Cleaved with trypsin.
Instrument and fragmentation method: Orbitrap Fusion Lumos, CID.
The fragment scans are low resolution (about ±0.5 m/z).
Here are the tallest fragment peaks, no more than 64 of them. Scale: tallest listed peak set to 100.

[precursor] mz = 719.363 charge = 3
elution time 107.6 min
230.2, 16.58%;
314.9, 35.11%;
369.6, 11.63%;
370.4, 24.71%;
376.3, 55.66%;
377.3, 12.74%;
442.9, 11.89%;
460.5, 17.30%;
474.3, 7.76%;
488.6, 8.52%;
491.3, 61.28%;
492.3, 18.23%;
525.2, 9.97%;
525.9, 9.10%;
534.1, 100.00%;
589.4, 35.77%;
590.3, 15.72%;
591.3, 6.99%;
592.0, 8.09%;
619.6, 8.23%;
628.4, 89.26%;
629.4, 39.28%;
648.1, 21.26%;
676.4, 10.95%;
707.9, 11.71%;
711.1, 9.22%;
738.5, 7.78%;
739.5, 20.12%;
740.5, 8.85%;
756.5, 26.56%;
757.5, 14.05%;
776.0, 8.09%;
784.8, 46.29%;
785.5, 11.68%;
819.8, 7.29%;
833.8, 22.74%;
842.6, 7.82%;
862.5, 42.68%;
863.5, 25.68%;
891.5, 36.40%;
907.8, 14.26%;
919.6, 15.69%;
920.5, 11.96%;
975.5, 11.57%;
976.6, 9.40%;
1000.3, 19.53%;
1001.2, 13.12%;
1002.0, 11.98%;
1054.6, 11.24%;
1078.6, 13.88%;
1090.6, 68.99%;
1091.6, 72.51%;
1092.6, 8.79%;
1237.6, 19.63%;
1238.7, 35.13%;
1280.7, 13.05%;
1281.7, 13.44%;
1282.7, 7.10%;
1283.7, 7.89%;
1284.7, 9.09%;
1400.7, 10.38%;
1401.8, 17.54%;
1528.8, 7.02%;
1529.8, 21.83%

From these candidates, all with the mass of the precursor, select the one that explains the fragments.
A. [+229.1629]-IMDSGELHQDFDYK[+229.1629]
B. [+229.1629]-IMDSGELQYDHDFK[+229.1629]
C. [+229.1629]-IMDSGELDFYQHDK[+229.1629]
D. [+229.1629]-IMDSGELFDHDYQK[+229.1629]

C

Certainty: 0.99
Interpreted peaks: 376.3 y1+ | 491.3 y2+ | 628.4 y3+ | 314.9 y3++ | 756.5 y4+ | 919.6 y5+ | 460.5 y5++ | 534.1 y6++ | 648.1 y8++ | 784.8 y11++ | 907.8 y13++ | 589.4 b3+ | 676.4 b4+ | 862.5 b6+ | 975.5 b7+ | 1090.6 b8+ | 1237.6 b9+ | 619.6 b9++ | 1400.7 b10+ | 1528.8 b11+ | 738.5 y4-H2O+ | 739.5 y4-NH3+ | 377.3 y1+ isotope | 492.3 y2+ isotope | 590.3 b3+ isotope | 629.4 y3+ isotope | 740.5 y4-NH3+ isotope | 757.5 y4+ isotope | 863.5 b6+ isotope